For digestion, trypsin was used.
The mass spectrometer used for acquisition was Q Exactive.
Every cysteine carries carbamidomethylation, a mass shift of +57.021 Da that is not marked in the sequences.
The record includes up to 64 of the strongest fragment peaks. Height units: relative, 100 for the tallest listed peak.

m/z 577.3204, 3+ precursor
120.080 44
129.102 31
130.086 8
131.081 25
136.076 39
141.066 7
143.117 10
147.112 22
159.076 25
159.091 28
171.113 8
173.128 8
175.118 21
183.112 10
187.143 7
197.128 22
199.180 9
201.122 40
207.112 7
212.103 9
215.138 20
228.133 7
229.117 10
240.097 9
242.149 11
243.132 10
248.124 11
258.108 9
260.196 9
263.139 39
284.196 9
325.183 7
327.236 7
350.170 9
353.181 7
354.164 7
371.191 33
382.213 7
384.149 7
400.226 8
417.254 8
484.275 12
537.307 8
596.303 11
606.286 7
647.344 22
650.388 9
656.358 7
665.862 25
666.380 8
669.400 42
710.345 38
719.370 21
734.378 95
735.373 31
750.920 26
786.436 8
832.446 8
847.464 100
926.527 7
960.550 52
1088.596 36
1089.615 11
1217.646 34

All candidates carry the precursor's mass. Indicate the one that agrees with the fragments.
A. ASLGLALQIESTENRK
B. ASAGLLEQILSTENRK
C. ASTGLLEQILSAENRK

Result: B, ASAGLLEQILSTENRK. Ion types: b and y; matched: 7 for A, 12 for B and 4 for C.

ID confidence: near certain
What each peak is: 847.46 y7, 734.38 y6, 960.55 y8, 201.12 int LS, 1088.60 y9, 1217.65 y10, 371.19 int LEQ, 129.10 y1-H2O, 750.92 y13²⁺, 159.08 b2, 665.86 y11²⁺, 131.08 a2, 147.11 y1, 647.34 y5, 215.14 int LE-CO, 484.28 int LLEQ, 242.15 int QI, 143.12 int GL-CO, 243.13 int LE, 183.11 int LS-H2O, 258.11 int EQ, 212.10 b3-H2O, 284.20 int GLL, 240.10 int EQ-H2O, 417.25 y3, 171.11 int GL, 130.09 y1-NH3, 173.13 int LS-CO, 786.44 y14²⁺, 353.18 int LEQ-H2O, 382.21 b5-H2O, 141.07 b2-H2O